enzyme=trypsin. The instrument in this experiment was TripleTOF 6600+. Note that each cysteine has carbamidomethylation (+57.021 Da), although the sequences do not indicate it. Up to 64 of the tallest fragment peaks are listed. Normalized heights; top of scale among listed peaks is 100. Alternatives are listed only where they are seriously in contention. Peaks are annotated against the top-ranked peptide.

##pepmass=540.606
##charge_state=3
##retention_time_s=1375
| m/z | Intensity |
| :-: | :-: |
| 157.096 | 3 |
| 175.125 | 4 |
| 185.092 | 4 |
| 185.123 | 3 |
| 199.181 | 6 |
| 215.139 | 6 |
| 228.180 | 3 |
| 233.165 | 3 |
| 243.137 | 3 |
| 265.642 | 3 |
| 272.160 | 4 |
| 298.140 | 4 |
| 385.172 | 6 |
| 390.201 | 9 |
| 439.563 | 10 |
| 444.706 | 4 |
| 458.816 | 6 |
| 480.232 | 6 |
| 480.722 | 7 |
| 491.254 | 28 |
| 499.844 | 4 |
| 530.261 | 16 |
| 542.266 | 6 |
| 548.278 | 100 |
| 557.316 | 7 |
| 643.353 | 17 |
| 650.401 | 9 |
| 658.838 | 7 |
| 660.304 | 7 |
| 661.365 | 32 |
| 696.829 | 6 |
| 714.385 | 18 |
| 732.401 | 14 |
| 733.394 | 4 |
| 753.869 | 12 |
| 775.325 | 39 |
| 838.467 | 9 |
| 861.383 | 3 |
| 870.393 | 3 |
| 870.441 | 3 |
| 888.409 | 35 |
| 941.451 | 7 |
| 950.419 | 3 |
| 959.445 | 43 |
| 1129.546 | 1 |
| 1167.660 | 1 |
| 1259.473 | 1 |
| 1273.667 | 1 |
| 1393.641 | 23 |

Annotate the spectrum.
548.278 (y5+) | 959.445 (b10+) | 775.325 (b8+) | 888.409 (b9+) | 661.365 (y6+) | 491.254 (y4+) | 714.385 (y7-H2O+) | 643.353 (y6-H2O+) | 732.401 (y7+) | 660.304 (b7+) | 385.172 (b4+) | 185.092 (b2+) | 272.160 (int LGT) | 298.140 (int PAE) | 157.096 (a2+) | 870.393 (b9-H2O+) | 1129.546 (b12+)

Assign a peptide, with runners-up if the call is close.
{"SPAEFGADIALGTSQR": 0.98}

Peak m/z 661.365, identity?
The peak at m/z 661.365 belongs to y6+, i.e. the last 6 residues (LGTSQR), charge 1+.